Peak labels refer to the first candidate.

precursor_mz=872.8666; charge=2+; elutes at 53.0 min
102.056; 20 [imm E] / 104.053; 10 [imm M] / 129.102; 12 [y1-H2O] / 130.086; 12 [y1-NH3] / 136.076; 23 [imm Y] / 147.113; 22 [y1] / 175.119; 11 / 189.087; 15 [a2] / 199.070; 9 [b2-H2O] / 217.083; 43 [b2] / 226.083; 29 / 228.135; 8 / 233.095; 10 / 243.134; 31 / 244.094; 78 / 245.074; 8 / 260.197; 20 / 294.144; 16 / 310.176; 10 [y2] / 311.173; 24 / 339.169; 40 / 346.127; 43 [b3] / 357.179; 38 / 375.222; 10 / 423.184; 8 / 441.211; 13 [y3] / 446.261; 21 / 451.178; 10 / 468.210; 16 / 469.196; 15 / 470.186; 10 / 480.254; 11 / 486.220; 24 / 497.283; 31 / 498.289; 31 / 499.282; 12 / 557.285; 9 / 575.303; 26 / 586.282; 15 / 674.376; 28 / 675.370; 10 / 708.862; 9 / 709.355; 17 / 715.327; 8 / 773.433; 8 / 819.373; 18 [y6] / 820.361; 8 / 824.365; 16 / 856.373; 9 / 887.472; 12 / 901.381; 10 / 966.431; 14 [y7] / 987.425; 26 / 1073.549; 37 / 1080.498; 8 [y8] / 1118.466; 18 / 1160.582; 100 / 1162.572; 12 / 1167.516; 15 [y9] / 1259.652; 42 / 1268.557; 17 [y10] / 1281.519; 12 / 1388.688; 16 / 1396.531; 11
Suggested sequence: TDEMTSNFTNYMYK
Chance of being right: 99%
Other possibilities: none in contention
Modifications: none
Elemental formula: C75H109N17O27S2
Calculated monoisotopic mass: 1743.7120 Da
Mass error: +3.8 ppm
Explained intensity: 24%
Bonds covered: 10 of 13
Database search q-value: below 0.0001
Precursor neutral mass: 1743.719 Da
Order taken from the database: T1-D2, T9-Y11
Likely interfering peptide: ENLEVSGENVVEADLK (2+), giving b2 244.09, y2 260.20, b3 357.18, y3 375.22, y4 446.26, b4 486.22, y5 575.30, y6 674.38, y10 1073.55, y11 1160.58, y12 1259.65, y13 1388.69

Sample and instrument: The sample comes from Saccharomyces cerevisiae. Conditions of this sample: material: mitochondria; genotype: wild type; method: Orbitrap Exploris 480, DDA positive mode. Digestion enzyme: trypsin. The spectra were recorded with HCD fragmentation.